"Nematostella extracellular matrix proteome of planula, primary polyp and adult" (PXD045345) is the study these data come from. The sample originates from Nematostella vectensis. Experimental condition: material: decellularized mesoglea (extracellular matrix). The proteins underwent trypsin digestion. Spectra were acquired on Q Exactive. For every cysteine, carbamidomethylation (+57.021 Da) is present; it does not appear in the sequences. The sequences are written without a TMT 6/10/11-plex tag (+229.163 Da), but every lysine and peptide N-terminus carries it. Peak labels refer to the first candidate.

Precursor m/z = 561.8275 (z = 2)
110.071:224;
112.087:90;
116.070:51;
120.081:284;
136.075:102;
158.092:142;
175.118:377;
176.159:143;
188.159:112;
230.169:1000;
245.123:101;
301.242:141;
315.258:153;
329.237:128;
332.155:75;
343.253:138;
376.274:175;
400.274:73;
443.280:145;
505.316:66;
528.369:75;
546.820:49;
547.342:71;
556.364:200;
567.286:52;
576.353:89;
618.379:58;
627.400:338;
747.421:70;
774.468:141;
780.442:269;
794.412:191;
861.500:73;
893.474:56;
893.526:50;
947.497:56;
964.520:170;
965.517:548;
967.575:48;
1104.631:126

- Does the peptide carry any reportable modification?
  No, nothing to report.

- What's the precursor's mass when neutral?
  That works out to 1121.640 Da: (m/z − 1.00728) × 2.

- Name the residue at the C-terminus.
  Arginine, R.

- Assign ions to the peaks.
  175.12 = y1 +R, 567.29 = y5, 794.41 = y7 +NL, 329.24 = b1 +V, 443.28 = b2 +N, 556.36 = b3 +L, 627.40 = b4 +A, 774.47 = b5 +F, 861.50 = b6 +S, 158.09 = y1-NH3, 245.12 = y2-NH3, 332.16 = y3-NH3, 301.24 = a1, 528.37 = a3, 112.09 = imm(R-NH3), 120.08 = imm(F), 230.17 = intact tag

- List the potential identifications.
  VNLAFSSR (very strong, 99%)

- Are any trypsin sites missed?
  Missed sites: 0.

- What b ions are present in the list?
  b1, b2, b3, b4, b5 and b6.

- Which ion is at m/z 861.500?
  At m/z 861.500: b6, corresponding to the first 6 residues (VNLAFS), charge 1+.